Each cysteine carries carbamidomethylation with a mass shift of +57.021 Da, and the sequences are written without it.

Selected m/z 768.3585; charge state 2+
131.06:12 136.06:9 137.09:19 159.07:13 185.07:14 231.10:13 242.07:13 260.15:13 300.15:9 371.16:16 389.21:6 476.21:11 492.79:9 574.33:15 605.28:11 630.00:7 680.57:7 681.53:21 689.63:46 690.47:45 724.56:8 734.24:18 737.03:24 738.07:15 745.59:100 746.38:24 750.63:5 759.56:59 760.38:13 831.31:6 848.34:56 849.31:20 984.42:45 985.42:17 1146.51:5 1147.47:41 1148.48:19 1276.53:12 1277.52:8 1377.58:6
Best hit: SATEYK[+8.0142]NEEYQR[+10.0083]
Conf.: firm, 99%
Mods: a heavy SILAC label on K6 and a heavy SILAC label on R12
Molecular formula: C52[13C]12H96N12[15N]6O25
Calculated mass: 1534.7019 Da
Precursor mass error: +0.4 ppm
Cleavages seen: 9 of 11
From protein: YTH domain-containing protein 1 (YTHDC1, Q96MU7)
Species: Homo sapiens
What each peak is:
y1 185.07
y3 476.21
y4 605.28
y5 734.24
y6 848.34
y7 984.42
y7^2 492.79
y8 1147.47
y8^2 574.33
y9 1276.53
y10 1377.58
y10^2 689.63
b2 159.07
b3 260.15
b4 389.21
y6-NH3 831.31
y9-H2O^2 630.00
b3-H2O 242.07
b4-H2O 371.16
a2 131.06
p-H2O^2 759.56
immonium Y 136.06
y6+i 849.31
y7+i 985.42
y8+i 1148.48
y9+i 1277.52

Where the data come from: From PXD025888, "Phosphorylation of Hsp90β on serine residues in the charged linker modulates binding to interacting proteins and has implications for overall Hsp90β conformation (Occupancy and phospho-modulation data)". Sample from Homo sapiens. MS/MS acquired on Orbitrap Fusion. Fragment masses are of low resolution, good to about 0.5 m/z.